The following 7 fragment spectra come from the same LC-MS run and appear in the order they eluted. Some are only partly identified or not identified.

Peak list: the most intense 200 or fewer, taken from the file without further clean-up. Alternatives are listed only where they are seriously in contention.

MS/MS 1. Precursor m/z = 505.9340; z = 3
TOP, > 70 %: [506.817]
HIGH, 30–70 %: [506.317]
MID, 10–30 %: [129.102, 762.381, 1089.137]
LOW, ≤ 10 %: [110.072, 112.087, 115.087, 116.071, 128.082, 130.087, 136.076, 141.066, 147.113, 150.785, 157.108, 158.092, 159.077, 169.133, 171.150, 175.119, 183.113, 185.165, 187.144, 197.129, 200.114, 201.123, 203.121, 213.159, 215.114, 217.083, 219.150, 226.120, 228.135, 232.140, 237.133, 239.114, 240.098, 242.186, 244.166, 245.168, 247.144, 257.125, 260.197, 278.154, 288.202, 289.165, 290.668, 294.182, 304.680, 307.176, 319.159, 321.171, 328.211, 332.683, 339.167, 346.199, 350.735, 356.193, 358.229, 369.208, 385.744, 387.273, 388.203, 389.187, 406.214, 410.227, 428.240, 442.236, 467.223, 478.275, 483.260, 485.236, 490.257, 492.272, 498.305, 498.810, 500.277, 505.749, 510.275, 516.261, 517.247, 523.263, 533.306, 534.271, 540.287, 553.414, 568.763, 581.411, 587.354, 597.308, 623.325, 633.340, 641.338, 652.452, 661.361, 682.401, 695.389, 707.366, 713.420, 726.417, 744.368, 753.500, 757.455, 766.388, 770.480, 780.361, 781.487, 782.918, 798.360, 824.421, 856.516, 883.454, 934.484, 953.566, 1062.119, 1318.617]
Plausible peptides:
1. (+43.01)-RKPDTIEVQQMK, 85%
Mass error: -4.8 ppm; Share of listed intensity explained: 23%; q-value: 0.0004; Precursor neutral mass: 1514.780 Da
Ion assignments: 112.087 (Imm-R-NH3) | 129.102 (y1-H2O) | 130.087 (y1-NH3) | 147.113 (y1) | 200.114 (b1) | 278.154 (y2) | 321.171 (b5++) | 328.211 (b2) | 356.193 (internal-VQQ) | 388.203 (y3-H2O) | 389.187 (y3-NH3) | 406.214 (y3) | 442.236 (b7++) | 483.260 (b8-NH3++) | 485.236 (internal-EVQQ) | 516.261 (y4-H2O) | 517.247 (y4-NH3) | 523.263 (b4-NH3) | 534.271 (y4) | 540.287 (b4) | 623.325 (b5-H2O) | 633.340 (y5) | 641.338 (b5) | 744.368 (y6-H2O) | 762.381 (y6)

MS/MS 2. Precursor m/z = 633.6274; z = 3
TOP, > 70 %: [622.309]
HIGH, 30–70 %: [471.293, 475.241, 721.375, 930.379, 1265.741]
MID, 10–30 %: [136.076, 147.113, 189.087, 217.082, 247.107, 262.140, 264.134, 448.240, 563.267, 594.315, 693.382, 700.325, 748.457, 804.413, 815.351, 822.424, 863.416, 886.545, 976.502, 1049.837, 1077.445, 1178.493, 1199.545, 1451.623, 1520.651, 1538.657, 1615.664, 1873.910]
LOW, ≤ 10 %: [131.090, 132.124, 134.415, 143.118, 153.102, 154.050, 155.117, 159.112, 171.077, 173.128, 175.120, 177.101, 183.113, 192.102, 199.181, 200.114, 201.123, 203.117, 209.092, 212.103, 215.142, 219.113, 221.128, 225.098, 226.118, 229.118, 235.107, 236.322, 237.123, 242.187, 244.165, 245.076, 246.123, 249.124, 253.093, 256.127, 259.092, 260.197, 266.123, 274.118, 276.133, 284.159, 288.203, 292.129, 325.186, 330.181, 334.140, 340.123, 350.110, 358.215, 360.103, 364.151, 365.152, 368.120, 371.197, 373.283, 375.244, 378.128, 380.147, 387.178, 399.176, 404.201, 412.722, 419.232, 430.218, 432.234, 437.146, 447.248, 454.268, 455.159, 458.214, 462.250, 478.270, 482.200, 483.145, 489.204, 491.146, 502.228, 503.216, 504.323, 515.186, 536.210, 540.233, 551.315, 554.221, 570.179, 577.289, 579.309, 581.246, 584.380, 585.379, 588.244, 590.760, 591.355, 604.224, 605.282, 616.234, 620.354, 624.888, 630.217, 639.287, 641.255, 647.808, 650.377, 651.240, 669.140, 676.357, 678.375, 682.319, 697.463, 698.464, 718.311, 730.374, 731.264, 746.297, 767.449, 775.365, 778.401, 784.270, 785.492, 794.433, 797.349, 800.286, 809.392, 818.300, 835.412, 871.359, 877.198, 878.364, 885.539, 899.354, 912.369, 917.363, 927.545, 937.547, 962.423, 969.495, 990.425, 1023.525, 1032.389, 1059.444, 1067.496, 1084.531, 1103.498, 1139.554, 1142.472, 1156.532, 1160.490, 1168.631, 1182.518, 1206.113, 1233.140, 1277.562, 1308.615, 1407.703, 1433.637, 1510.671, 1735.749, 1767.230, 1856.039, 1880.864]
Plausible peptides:
1. (+43.01)-RGFAFVTFDDHDSVDK, 85%
Mass error: +0.5 ppm; Share of listed intensity explained: 50%; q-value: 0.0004; Precursor neutral mass: 1897.860 Da
Ion assignments: 147.113 (y1) | 173.128 (internal-VT-CO) | 183.113 (internal-VT-H2O) | 200.114 (b1) | 201.123 (internal-VT) | 219.113 (internal-FA) | 221.128 (internal-TF-CO) | 225.098 (internal-DH-CO) | 229.118 (b4-H2O++) | 249.124 (internal-TF) | 253.093 (internal-DH) | 262.140 (y2) | 276.133 (internal-GFA) | 340.123 (internal-HDS) | 364.151 (internal-TFD) | 368.120 (internal-DDH) | 378.128 (internal-FDD) | 387.178 (b3-NH3) | 399.176 (y7-H2O++) | 404.201 (b3) | 447.248 (a4) | 448.240 (y4) | 458.214 (b4-NH3) | 475.241 (b4) | 483.145 (internal-DDHD) | 515.186 (internal-FDDH) | 563.267 (y5) | 594.315 (a5) | 605.282 (b5-NH3) | 622.309 (b5) | 639.287 (y11++) | 682.319 (y6-H2O) | 693.382 (a6) | 700.325 (y6) | 721.375 (b6) | 794.433 (a7) | 797.349 (y7-H2O) | 804.413 (b7-H2O) | 815.351 (y7) | 822.424 (b7) | 912.369 (y8-H2O) | 930.379 (y8) | 969.495 (b8) | 1059.444 (y9-H2O) | 1067.496 (b9-NH3) | 1077.445 (y9) | 1160.490 (y10-H2O) | 1178.493 (y10) | 1182.518 (b10-NH3) | 1199.545 (b10) | 1277.562 (y11) | 1451.623 (b12) | 1510.671 (a13) | 1520.651 (b13-H2O) | 1538.657 (b13)

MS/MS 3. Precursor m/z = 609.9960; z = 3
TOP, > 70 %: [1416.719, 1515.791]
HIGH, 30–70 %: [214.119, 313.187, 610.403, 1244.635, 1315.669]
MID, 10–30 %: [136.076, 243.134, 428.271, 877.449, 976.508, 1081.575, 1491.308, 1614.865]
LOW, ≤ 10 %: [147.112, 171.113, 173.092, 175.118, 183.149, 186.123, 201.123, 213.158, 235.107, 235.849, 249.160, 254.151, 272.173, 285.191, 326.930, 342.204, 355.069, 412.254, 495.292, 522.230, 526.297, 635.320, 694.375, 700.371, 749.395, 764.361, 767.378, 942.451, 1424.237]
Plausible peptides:
1. (+43.01)-GIVVTAYSPLGSPDRPR, 85%
Mass error: +1.2 ppm; Share of listed intensity explained: 73%; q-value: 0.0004; Precursor neutral mass: 1826.966 Da
Ion assignments: 136.076 (Imm-Y) | 171.113 (internal-LG) | 173.092 (internal-TA) | 175.118 (y1) | 186.123 (a2) | 201.123 (internal-VT) | 213.158 (internal-IV) | 214.119 (b2) | 235.107 (internal-AY) | 272.173 (y2) | 285.191 (a3) | 313.187 (b3) | 412.254 (b4) | 428.271 (y3) | 495.292 (b5-H2O) | 749.395 (y14-H2O++) | 767.378 (y7-NH3) | 1081.575 (y10) | 1244.635 (y11) | 1315.669 (y12) | 1416.719 (y13) | 1515.791 (y14) | 1614.865 (y15)

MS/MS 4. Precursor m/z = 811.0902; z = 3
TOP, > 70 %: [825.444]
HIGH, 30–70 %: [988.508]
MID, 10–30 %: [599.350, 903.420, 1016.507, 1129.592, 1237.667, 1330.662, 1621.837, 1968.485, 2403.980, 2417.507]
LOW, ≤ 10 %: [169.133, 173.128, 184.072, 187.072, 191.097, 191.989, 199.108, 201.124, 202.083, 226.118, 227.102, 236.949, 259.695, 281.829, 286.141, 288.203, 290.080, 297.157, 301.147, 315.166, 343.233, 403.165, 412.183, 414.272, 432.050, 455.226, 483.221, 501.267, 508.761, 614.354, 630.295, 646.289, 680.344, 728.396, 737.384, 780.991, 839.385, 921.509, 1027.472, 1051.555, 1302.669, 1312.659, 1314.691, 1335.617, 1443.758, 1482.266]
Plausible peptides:
1. KDGTVLC(+57.02)ELINSLYPEGQAPVK, 99%
Mass error: +0.9 ppm; Share of listed intensity explained: 65%; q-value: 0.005; Species: Rattus norvegicus; Precursor neutral mass: 2430.249 Da
Ion assignments: 173.128 (internal-TV-CO) | 184.072 (internal-NS-H2O) | 187.072 (internal-EG) | 201.124 (internal-TV) | 202.083 (internal-NS) | 226.118 (b2-H2O) | 227.102 (b2-NH3) | 290.080 (internal-C(+57.02)E) | 297.157 (internal-QAP) | 301.147 (b3) | 315.166 (internal-INS) | 343.233 (y3) | 403.165 (internal-LC(+57.02)E) | 412.183 (internal-PEGQ) | 414.272 (y4) | 483.221 (internal-PEGQA) | 501.267 (b5) | 508.761 (b9++) | 599.350 (y6) | 614.354 (b6) | 728.396 (y7) | 825.444 (y8) | 903.420 (b8) | 988.508 (y9) | 1016.507 (b9) | 1129.592 (b10) | 1302.669 (y12) | 1312.659 (b12-H2O) | 1330.662 (b12) | 1443.758 (b13)

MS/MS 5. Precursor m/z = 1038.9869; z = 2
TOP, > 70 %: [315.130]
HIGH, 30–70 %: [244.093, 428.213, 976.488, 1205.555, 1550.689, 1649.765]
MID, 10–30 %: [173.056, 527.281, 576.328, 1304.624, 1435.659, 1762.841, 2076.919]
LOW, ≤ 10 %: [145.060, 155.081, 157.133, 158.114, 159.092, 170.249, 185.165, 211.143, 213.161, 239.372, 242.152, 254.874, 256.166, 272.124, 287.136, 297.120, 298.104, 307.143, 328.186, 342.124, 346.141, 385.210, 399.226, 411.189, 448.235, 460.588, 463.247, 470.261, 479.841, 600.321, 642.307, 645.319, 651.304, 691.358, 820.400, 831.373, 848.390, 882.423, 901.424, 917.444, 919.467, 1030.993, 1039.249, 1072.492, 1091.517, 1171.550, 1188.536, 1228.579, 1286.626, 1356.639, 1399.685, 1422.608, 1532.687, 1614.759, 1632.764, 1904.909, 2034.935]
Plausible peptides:
1. (+43.01)-EAALVDMVNDGVEDLRC(+57.02)K, 90%
Mass error: -1.1 ppm; Share of listed intensity explained: 85%; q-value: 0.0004; Precursor neutral mass: 2075.959 Da
Ion assignments: 145.060 (a1) | 173.056 (b1) | 185.165 (internal-LV-CO) | 213.161 (internal-LV) | 244.093 (b2) | 256.166 (internal-AAL) | 272.124 (internal-DGV) | 287.136 (a3) | 297.120 (b3-H2O) | 307.143 (y2) | 315.130 (b3) | 328.186 (internal-LVD) | 346.141 (internal-VDM) | 399.226 (internal-ALVD) | 428.213 (b4) | 463.247 (y3) | 527.281 (b5) | 576.328 (y4) | 642.307 (b6) | 691.358 (y5) | 820.400 (y6) | 917.444 (y16++) | 919.467 (y7) | 976.488 (y8) | 1091.517 (y9) | 1188.536 (y10-NH3) | 1205.555 (y10) | 1286.626 (y11-H2O) | 1304.624 (y11) | 1435.659 (y12) | 1532.687 (y13-H2O) | 1550.689 (y13) | 1649.765 (y14) | 1762.841 (y15) | 1904.909 (y17)

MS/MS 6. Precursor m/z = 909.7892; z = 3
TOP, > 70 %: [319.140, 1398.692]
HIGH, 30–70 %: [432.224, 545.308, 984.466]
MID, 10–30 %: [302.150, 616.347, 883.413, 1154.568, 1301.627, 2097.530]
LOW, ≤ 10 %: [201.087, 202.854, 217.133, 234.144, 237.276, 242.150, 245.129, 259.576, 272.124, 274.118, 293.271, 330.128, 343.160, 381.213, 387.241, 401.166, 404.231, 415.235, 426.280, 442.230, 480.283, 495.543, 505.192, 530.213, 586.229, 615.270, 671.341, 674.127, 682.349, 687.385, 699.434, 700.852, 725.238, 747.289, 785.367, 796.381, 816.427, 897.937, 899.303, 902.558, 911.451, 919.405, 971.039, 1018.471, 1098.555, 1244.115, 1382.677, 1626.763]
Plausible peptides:
1. (+43.01)-QFLLAAEAVDDIPFGITSNSDVFSK, 90%
Mass error: +0.7 ppm; Share of listed intensity explained: 77%; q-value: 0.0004; Species: Rattus norvegicus; Precursor neutral mass: 2726.346 Da
Ion assignments: 201.087 (internal-AE) | 217.133 (internal-PF-CO) | 234.144 (y2) | 245.129 (internal-PF) | 272.124 (internal-AAE) | 302.150 (internal-PFG) | 319.140 (b2) | 330.128 (internal-VDD) | 343.160 (internal-AAEA) | 381.213 (y3) | 401.166 (internal-AVDD) | 404.231 (a3) | 415.235 (internal-IPFG) | 432.224 (b3) | 480.283 (y4) | 545.308 (b4) | 616.347 (b5) | 682.349 (y6) | 687.385 (b6) | 796.381 (y7) | 816.427 (b7) | 883.413 (y8) | 984.466 (y9) | 1154.568 (y11) | 1301.627 (y12) | 1398.692 (y13)

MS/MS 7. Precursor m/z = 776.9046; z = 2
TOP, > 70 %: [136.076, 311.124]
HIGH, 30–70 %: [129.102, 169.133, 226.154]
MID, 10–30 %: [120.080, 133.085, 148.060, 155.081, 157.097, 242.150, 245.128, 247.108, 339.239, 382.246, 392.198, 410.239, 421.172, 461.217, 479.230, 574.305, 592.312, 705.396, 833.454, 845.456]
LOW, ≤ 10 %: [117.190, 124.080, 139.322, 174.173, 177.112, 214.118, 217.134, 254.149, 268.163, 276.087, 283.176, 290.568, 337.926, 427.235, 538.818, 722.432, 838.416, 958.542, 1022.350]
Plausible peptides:
1. (+43.01)-LGPVPFFSLLQYE, 40%
Precursor neutral mass: 1551.795 Da
Ion assignments: 120.080 (Imm-F) | 129.102 (a1) | 136.076 (Imm-Y) | 148.060 (y1) | 155.081 (internal-GP) | 157.097 (b1) | 214.118 (b2) | 217.134 (internal-PF-CO) | 242.150 (internal-LQ) | 245.128 (internal-PF) | 254.149 (internal-GPV) | 283.176 (a3) | 311.124 (y2) | 382.246 (a4) | 392.198 (internal-PFF) | 410.239 (b4) | 421.172 (y3-H2O) | 479.230 (internal-PFFS) | 592.312 (internal-PFFSL) | 705.396 (internal-PFFSLL)

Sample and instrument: Organism of origin: Rattus norvegicus. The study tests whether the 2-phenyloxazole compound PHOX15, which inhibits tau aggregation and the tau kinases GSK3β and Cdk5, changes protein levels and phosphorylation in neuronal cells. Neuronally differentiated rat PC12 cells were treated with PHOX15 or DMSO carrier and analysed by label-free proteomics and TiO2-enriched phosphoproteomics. NGF-differentiated PC12 cells were lysed in 8 M urea, reduced, alkylated and digested with trypsin/Lys-C; phosphopeptides were enriched with TiO2. Nano-LC on a PepMap C18 column, 180 min gradient, Q Exactive, label-free quantification. Digestion was done with trypsin. The mass spectrometer used for acquisition was Q Exactive.